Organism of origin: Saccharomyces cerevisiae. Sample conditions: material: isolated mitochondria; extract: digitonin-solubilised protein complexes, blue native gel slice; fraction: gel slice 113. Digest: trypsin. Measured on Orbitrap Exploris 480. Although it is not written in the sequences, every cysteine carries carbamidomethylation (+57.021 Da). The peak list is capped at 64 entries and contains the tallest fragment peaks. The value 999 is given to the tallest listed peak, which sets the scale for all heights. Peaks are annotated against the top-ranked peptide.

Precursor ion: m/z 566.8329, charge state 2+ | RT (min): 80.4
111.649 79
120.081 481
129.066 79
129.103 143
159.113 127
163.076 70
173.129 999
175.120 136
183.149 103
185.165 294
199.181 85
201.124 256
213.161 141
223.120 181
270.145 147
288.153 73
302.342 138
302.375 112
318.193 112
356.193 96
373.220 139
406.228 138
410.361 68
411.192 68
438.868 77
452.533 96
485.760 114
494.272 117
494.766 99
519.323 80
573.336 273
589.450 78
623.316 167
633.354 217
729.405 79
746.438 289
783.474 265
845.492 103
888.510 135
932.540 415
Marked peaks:
406.23 → y4
633.35 → y6
746.44 → y7
932.54 → y9
201.12 → b2
288.15 → b3
129.10 → y1-H2O
729.41 → y7-NH3
270.15 → b3-H2O
173.13 → a2
Proposed peptides:
  SLSVLNLTGTK | 99%
Modified residues: none
Chemical formula: C49H89N13O17
Monoisotopic mass: 1131.6499 Da
Mass error: +1.2 ppm
Matched intensity: 40%
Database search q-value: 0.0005
Organism: Saccharomyces cerevisiae
Order not shown by the fragments: S1-L2, N6-L7, T8-K11